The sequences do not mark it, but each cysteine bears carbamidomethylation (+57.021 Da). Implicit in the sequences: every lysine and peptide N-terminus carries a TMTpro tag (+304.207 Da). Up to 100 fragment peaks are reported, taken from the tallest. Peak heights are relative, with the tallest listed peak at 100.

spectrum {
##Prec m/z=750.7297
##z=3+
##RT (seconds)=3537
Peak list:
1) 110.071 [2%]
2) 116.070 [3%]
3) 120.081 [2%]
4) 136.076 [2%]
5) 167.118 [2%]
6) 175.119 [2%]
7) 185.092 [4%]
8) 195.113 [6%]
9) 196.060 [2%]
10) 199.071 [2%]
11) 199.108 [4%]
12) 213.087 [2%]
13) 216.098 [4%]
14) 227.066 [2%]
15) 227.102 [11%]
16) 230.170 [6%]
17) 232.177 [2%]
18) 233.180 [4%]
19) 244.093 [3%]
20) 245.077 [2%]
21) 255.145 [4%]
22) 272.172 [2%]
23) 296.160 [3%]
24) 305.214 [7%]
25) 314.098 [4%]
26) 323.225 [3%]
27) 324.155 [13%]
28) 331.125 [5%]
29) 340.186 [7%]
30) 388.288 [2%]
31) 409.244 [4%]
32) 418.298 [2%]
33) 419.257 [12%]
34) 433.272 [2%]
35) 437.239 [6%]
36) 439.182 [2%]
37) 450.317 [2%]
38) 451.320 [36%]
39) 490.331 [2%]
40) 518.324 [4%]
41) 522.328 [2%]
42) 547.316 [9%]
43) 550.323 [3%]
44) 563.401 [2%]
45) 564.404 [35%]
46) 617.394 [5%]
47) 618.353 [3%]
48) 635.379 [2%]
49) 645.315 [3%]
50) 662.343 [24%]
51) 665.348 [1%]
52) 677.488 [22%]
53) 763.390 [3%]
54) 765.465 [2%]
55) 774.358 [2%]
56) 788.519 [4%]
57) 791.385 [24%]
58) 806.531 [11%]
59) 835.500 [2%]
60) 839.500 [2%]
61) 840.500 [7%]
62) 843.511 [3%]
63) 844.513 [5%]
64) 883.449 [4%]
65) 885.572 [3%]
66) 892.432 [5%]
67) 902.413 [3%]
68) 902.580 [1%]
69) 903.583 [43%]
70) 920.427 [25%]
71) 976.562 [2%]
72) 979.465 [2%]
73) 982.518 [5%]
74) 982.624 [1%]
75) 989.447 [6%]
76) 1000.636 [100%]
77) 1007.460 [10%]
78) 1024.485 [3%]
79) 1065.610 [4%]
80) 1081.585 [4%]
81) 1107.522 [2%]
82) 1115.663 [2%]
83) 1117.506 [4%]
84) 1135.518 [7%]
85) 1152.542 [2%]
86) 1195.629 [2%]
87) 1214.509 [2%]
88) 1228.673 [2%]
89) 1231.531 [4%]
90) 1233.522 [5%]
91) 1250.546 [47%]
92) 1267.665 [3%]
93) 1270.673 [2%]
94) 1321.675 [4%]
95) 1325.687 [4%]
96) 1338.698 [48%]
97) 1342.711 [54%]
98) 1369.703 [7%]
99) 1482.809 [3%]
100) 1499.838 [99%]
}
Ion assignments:
int. PP-CO	167.118
int. DP-CO	185.092
int. PP	195.113
int. PE-CO	199.108
int. DP	213.087
int. SQ	216.098
int. DE-H2O	227.066
int. PE	227.102
int. QD	244.093
int. DE	245.077
intact tag	305.214
int. PPE	324.155
int. SQD	331.125
int. PEL	340.186
b1	419.257
int. PPEL	437.239
int. DPPE	439.182
y1	451.320
b2	547.316
int. PPELL	550.323
y2	564.404
b3-NH3	645.315
b3	662.343
y3	677.488
a4	763.390
b4-NH3	774.358
y4-H2O	788.519
b4	791.385
y4	806.531
y5-H2O	885.572
a5	892.432
b5-H2O	902.413
y5	903.583
b5	920.427
a6	979.465
y6-H2O	982.624
b6-H2O	989.447
y6	1000.636
b6	1007.460
a7	1107.522
y7	1115.663
b7-H2O	1117.506
b7	1135.518
b8-NH3	1233.522
b8	1250.546
Top hit: NQDEESQDPPELLK (almost certain)
Error: +0.0 ppm
Explained intensity: 60%
Bonds covered: 13 of 13
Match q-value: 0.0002
Precursor neutral mass: 2249.167 Da
Order taken from the database: none

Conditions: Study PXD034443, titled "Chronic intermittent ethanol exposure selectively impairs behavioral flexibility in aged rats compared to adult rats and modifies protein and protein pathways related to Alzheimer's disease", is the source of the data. Organism: Rattus norvegicus. Experimental condition: material: hippocampus; time: aged (70 weeks old at start); tmt mix: ethanol gavage and water gavage rats; fraction: 11. Peptides were produced with trypsin as the protease. The peptides were measured on Q Exactive HF.